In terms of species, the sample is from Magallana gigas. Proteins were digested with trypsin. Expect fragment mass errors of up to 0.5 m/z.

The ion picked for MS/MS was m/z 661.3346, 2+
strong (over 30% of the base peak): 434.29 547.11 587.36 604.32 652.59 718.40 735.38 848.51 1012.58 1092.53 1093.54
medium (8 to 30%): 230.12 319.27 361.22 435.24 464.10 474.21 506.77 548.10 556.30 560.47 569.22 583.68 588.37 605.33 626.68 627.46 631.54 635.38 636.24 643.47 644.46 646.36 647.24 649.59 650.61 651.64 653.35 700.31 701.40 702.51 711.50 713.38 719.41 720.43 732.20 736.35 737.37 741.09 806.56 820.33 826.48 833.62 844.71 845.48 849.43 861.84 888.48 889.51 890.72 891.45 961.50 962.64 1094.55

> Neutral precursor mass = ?
1320.655 Da, i.e. (m/z − 1.00728) × 2.

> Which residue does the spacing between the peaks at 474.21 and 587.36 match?
Measured gap 113.15 versus residue mass 113.08: a match to leucine or isoleucine (L/I).

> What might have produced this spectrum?
TQMLLMGIDGSR
Certainty: very strong, 99%

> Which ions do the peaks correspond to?
b2 230.12
y3 319.27
b3 361.22
y4 434.29
y4 M+1 435.24
b4 474.21
y10++ or y5 547.11
b5 587.36
b5 M+1 588.37
y6 604.32
y6 M+1 605.33
precursor-H2O++ 652.59
b6-H2O 700.31
b6 718.40
b6 M+1 719.41
y7 735.38
y7 M+1 736.35
y8 848.51
y8 M+1 849.43
b8 888.48
b8 M+1 889.51
y9 961.50
y9 M+1 962.64
y10 1092.53
y10 M+1 1093.54

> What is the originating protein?
UDP-glucose:glycoprotein glucosyltransferase 1 (CGI_10019410, K1RTD6), residues 858 to 869.

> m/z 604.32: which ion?
m/z 604.32 = y6; the last 6 residues (GIDGSR), charge 1+.

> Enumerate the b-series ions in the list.
b2, b3, b4, b5, b6 and b8.